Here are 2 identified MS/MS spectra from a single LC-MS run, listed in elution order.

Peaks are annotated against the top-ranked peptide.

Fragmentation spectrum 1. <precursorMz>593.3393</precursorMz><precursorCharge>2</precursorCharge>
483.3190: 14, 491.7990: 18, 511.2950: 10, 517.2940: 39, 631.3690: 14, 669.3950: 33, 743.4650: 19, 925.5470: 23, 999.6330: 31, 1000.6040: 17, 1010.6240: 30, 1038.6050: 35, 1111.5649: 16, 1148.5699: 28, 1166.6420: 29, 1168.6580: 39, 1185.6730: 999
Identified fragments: y4 = 517.2940, b6 = 669.3950, y8 = 999.6330, b8 = 925.5470, y6 = 743.4650, y8-NH3++ = 491.7990
ID: ADQKIIKQLE
Estimated probability: 85%
Competing matches: none in contention
Error: -10.5 ppm | Matched intensity: 12% | Precursor neutral mass: 1184.664 Da | Order taken from the database: A1-D2, Q3-K4, K7-Q8, L9-E10

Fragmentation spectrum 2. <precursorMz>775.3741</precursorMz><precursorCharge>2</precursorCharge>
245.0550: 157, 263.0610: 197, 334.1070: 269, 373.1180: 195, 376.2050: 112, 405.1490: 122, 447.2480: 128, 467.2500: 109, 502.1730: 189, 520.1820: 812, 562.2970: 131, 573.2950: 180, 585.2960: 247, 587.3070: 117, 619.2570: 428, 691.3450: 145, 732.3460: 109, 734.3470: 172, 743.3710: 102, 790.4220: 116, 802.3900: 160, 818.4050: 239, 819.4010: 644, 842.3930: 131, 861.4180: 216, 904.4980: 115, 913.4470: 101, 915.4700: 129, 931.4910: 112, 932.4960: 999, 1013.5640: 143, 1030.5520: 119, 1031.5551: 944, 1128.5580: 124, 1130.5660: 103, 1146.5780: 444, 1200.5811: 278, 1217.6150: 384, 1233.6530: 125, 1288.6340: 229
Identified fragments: y5 = 520.1820, y6 = 619.2570, b7 = 818.4050, y5-H2O = 502.1730, y8-H2O = 842.3930, b5 = 562.2970, b10-NH3 = 1128.5580, b9 = 1030.5520, b8 = 931.4910, y7 = 732.3460
ID: LYVADQQLVDAADE
Estimated probability: 90%
Competing matches: none in contention
Error: +1.9 ppm | Matched intensity: 24% | Precursor neutral mass: 1548.734 Da | Order taken from the database: L1-D5, D10-E14

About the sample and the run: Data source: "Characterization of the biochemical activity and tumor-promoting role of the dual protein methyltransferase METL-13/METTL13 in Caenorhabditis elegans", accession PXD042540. The sample was prepared from Caenorhabditis elegans. Mixed-stage worm extracts; EEF-1A enriched on strong cation exchange spin columns, gel band (~50 kDa) excised, in-gel chymotrypsin or Glu-C digestion, C18 desalting; nanoLC-MS/MS on Q Exactive or timsTOF Pro. Proteolysis: Glu-C.